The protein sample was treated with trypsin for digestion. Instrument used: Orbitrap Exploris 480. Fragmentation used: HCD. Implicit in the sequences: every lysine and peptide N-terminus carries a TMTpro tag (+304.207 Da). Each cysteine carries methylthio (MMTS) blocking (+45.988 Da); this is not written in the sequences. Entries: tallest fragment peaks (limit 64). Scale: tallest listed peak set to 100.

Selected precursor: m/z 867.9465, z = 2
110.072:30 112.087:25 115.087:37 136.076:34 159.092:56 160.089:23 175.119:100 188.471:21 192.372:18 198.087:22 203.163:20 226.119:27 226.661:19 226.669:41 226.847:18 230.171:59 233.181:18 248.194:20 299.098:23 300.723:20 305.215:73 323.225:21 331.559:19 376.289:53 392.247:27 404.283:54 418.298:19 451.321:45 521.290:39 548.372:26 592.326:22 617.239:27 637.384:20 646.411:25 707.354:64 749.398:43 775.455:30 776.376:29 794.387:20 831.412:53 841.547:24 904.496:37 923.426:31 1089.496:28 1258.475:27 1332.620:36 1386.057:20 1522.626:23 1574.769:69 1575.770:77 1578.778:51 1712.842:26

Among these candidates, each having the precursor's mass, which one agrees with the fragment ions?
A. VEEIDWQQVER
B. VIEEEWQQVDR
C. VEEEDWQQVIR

B

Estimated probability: 0.98
What each peak is: y1 at 175.119, intact tag at 305.215, imm(W) at 159.092, b1 at 404.283, a1 at 376.289, y6 at 831.412, b5 at 904.496, b4 at 775.455, y8 at 1089.496, b3 at 646.411, imm(R-NH3) at 112.087